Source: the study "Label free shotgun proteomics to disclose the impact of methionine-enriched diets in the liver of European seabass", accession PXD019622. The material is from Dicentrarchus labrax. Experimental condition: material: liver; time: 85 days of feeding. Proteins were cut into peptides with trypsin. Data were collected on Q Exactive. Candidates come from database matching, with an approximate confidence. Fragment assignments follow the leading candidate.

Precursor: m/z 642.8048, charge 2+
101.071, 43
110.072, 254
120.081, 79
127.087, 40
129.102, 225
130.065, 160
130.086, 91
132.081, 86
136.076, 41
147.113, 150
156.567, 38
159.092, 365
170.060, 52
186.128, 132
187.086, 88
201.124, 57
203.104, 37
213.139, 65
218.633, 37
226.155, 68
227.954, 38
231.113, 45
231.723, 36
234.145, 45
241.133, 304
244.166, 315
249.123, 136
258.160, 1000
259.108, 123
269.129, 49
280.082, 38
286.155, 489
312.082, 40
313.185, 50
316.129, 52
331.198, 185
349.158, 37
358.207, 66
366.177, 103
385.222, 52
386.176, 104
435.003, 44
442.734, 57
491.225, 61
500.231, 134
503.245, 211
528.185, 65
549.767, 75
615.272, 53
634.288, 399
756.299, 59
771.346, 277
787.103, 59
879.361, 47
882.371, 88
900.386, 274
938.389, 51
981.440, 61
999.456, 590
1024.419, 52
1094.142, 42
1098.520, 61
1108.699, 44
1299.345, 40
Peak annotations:
147.113,y1 +K
244.166,y2 +P
331.198,y3 +S
503.245,y5 +GD
634.288,y6 +M
771.346,y7 +H
386.176,y7^2
900.386,y8 +E
999.456,y9 +V
500.231,y9^2
1098.520,y10 +V
549.767,y10^2
286.155,b2 +WV
385.222,b3 +V
129.102,y1-H2O
130.086,y1-NH3
226.155,y2-H2O
313.185,y3-H2O
882.371,y8-H2O
981.440,y9-H2O
491.225,y9-H2O^2
258.160,a2
366.177,VEH internal
110.072,immonium H
159.092,immonium W
Putative peptide: WVVEHMGDSPK (confidence 99%)
Modified residues: none; Matched intensity: 69%; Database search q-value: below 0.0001; Taxon: Dicentrarchus labrax; Observed mass: 1283.595 Da